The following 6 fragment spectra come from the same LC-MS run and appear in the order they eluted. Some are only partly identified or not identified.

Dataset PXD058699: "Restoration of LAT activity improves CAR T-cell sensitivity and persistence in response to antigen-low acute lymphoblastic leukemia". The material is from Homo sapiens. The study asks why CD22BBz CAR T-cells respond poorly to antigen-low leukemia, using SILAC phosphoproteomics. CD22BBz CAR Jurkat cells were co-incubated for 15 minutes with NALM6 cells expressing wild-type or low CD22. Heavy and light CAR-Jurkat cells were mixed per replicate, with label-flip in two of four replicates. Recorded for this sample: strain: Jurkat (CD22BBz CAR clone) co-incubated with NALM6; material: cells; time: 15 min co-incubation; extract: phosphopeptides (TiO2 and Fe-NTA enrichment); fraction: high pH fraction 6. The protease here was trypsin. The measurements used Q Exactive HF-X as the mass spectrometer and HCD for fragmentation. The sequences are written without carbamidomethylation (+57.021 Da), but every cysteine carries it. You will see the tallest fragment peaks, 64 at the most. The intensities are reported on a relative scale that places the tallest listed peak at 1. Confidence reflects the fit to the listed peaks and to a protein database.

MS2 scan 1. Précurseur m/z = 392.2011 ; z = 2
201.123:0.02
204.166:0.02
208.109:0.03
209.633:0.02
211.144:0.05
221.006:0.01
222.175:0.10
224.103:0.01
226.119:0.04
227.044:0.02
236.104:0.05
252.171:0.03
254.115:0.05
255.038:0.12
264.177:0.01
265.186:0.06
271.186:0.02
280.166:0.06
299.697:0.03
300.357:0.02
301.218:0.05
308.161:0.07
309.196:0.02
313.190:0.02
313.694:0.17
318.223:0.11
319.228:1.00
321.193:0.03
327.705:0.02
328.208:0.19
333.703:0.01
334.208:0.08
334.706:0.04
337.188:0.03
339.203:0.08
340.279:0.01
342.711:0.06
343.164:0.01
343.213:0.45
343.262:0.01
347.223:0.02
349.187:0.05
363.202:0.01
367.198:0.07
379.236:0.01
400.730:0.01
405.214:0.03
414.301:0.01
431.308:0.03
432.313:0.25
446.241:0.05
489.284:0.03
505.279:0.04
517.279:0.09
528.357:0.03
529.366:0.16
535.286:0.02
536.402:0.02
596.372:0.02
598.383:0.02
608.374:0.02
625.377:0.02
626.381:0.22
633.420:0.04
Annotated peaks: 222.175: y2 +AK(+4) | 319.228: y3 +P | 432.313: y4 +L | 529.366: y5 +P | 265.186: y5²⁺ | 255.038: b2 +SS(ph) | 204.166: y2-H2O | 301.218: y3-H2O | 414.301: y4-H2O | 598.383: y6-H3PO4 | 299.697: y6-H3PO4²⁺ | 254.115: b3-H3PO4 | 367.198: b4-H3PO4 | 535.286: b6-H3PO4 | 227.044: a2 | 343.213: parent-H3PO4²⁺ | 211.144: int PL | 379.236: int PLPA
Suggested sequence: SS(ph)PLPAK(+4) 0.95
Monoisotopic mass: 782.3877 Da
Intensity explained: 55%

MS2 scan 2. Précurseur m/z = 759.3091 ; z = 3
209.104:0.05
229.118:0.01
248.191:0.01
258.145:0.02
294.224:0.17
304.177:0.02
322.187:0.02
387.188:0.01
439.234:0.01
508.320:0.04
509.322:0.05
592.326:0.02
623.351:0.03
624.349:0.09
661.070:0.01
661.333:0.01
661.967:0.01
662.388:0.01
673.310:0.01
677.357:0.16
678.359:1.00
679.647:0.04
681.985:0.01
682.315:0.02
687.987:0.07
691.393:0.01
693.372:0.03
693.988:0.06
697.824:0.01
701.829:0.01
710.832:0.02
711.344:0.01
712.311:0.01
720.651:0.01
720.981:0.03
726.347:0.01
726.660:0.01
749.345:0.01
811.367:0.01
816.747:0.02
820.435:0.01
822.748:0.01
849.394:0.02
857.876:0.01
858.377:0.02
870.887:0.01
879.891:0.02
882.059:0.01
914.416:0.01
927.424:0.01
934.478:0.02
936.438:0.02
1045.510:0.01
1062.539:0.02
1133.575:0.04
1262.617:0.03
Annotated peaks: no assignments
Suggested sequence: no confident match

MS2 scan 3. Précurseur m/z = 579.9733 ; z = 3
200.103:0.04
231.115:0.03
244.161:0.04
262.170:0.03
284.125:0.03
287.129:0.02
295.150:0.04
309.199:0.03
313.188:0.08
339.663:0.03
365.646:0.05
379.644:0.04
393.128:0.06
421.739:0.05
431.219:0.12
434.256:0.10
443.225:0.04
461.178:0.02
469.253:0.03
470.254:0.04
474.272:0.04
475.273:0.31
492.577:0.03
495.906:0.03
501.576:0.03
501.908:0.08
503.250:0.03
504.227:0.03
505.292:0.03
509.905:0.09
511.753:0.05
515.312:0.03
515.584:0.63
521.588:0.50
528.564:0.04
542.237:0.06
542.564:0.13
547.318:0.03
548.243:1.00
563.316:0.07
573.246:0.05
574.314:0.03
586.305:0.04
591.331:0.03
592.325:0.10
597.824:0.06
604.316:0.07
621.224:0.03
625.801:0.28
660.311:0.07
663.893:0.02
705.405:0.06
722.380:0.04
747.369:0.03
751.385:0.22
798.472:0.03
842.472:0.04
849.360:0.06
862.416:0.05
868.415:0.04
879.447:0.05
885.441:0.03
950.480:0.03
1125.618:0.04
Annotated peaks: 434.256: y4 | 505.292: y5 +A | 592.325: y6 +S | 705.405: y7 +I | 842.472: y8 +H | 421.739: y8²⁺ | 1125.618: y11 +PSV | 563.316: y11²⁺ | 262.170: y2-H2O | 574.314: y6-H2O | 597.824: y12-H3PO4²⁺ | 663.893: y13-H3PO4²⁺ | 515.312: b5-H3PO4 | 798.472: b8-H3PO4 | 547.318: parent-H3PO4³⁺
Suggested sequence: LAEK(+4)S(ph)PSVHISAPGEK(+4) 0.90
Monoisotopic mass: 1736.8950 Da
Intensity explained: 13%

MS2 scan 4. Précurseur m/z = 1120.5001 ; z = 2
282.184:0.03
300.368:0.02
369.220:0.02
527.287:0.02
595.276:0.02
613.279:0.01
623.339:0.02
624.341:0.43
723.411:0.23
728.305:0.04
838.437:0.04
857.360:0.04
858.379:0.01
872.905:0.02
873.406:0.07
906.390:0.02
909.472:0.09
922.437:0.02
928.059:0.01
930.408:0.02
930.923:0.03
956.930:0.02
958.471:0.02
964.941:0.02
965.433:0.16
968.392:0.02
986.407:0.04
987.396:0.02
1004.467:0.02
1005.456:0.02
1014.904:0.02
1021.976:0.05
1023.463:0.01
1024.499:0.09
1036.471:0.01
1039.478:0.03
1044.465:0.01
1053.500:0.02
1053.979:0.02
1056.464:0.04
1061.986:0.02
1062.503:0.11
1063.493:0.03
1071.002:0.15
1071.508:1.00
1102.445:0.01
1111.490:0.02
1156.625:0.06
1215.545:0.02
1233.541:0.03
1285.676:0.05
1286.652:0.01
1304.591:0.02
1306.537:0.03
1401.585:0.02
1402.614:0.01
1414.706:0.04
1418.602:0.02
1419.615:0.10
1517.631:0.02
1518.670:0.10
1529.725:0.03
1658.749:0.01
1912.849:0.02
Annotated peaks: 282.184: y2 +TR(+6) | 369.220: y3 +S | 527.287: y5 +GT | 624.341: y6 +P | 723.411: y7 +V | 838.437: y8 +D | 909.472: y9 +A | 1024.499: y10 +D | 1156.625: y11 +K(+4) | 1285.676: y12 +E | 1414.706: y13 +E | 1529.725: y14 +D | 873.406: y16²⁺ +SE | 930.923: y17²⁺ +D | 857.360: b15²⁺ | 965.433: y18-H3PO4²⁺ | 1021.976: y19-H3PO4²⁺ | 613.279: b6-H3PO4 | 728.305: b7-H3PO4 | 986.407: b9-H3PO4 | 1233.541: b11-H3PO4 | 1304.591: b12-H3PO4 | 1419.615: b13-H3PO4 | 1518.670: b14-H3PO4 | 1071.508: parent-H3PO4²⁺ | 1111.490: parent-H2O²⁺
Suggested sequence: VLS(ph)DSEDEEK(+4)DADVPGTSTR(+6) 0.99
Monoisotopic mass: 2238.9774 Da
Intensity explained: 76%

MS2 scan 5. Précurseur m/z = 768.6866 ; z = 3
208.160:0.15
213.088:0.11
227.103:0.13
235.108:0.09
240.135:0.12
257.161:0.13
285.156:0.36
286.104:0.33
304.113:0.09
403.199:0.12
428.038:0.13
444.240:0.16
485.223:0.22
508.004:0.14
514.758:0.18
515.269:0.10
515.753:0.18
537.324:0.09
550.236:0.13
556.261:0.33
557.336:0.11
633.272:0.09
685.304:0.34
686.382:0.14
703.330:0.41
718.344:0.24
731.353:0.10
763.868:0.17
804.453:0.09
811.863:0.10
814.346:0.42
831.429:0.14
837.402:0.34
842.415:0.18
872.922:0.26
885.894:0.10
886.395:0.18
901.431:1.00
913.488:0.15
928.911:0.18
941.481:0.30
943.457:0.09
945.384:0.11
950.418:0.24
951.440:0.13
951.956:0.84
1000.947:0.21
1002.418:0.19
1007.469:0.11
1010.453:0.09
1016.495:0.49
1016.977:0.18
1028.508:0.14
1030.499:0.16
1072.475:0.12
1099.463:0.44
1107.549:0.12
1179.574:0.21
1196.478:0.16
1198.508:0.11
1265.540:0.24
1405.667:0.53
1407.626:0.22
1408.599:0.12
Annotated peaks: 208.160: y2 +GK(+4) | 718.344: y7 | 831.429: y8 +L | 1016.495: y10 +GQ | 1179.574: y11 +Y | 1405.667: y13 +PE | 703.330: y13²⁺ | 811.863: y15²⁺ +GC | 928.911: y17²⁺ +SF | 1010.453: y18²⁺ +Y | 285.156: b3 +GNL | 941.481: y9-H2O | 257.161: a3
Suggested sequence: GNLYSFGCPEYGQLGHNSDGK(+4) 0.90
Monoisotopic mass: 2303.0215 Da
Intensity explained: 25%

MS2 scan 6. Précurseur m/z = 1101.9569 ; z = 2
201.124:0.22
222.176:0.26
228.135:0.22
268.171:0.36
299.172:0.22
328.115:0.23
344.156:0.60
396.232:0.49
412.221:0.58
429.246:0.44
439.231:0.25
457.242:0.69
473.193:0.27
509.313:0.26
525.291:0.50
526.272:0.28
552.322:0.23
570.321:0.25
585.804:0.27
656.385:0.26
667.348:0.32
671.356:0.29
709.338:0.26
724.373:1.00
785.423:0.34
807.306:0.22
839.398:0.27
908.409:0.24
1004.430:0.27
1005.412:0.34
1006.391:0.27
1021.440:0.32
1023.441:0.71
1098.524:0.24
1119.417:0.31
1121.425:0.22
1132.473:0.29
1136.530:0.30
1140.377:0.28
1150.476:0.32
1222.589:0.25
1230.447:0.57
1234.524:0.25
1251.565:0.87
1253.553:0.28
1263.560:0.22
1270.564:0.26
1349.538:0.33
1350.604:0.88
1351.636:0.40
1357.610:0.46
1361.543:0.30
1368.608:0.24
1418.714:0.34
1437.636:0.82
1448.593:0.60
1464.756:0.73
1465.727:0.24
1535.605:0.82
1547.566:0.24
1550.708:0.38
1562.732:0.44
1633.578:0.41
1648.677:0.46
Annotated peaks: 222.176: y2 +AK(+4) | 525.291: y5 +SSE | 807.306: y7 +S(ph)D | 1633.578: y14 | 344.156: b4 | 457.242: b5 +L | 570.321: b6 +L | 709.338: y7-H3PO4 | 1119.417: y10-H3PO4 | 1361.543: y12-H3PO4 | 1448.593: y13-H3PO4 | 1535.605: y14-H3PO4 | 1648.677: y15-H3PO4 | 439.231: b5-H2O | 552.322: b6-H2O | 429.246: a5 | 299.172: int QGL
Suggested sequence: ASQGLLSSIENS(ph)ES(ph)DSSEAK(+4) 0.55; alternatively ASQGLLSSIENS(ph)ESDSS(ph)EAK(+4) 0.15; alternatively ASQGLLSSIENS(ph)ESDS(ph)SEAK(+4) 0.15; alternatively another sequence or form 0.15
Same sequence; the site is what is uncertain.